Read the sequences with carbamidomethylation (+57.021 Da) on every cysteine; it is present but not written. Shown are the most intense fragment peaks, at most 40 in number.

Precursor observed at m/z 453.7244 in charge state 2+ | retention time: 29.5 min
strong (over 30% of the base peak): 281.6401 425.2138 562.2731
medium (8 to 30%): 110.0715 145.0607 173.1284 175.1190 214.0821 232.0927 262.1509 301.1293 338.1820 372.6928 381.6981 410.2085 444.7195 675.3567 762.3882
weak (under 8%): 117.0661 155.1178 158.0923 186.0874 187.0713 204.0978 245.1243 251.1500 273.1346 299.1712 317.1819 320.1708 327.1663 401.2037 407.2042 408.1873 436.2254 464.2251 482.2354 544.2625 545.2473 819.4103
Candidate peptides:
1. SGSIHYSR - 99%
Mods: none | Molecular formula: C38H59N13O13 | Monoisotopic mass: 905.4355 Da | Mass error: -1.4 ppm | Share of listed intensity explained: 94% | Backbone bonds with an ion: 7 of 7 | Organism: Homo sapiens | Residues the ladder does not order: none
Explained peaks: 562.2731 (y4); 281.6401 (y4²⁺); 425.2138 (y3); 232.0927 (b3); 110.0715 (H immonium); 410.2085 (y7²⁺); 338.1820 (y5²⁺); 262.1509 (y2); 675.3567 (y5); 381.6981 (y6²⁺); 175.1190 (y1); 444.7195 (precursor-H2O²⁺); 762.3882 (y6); 145.0607 (b2); 214.0821 (b3-H2O); 372.6928 (y6-H2O²⁺); 301.1293 (internal HY); 482.2354 (b5); 545.2473 (y4-NH3); 401.2037 (y7-H2O²⁺); 117.0661 (a2); 327.1663 (b4-H2O); 273.1346 (internal HY-CO); 819.4103 (y7); 251.1500 (internal IH); 204.0978 (a3); 464.2251 (b5-H2O); 408.1873 (y3-NH3); 407.2042 (y3-H2O); 544.2625 (y4-H2O); 245.1243 (y2-NH3); 158.0923 (y1-NH3)

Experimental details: The specimen is from Homo sapiens. The technique used to fragment the peptides was HCD.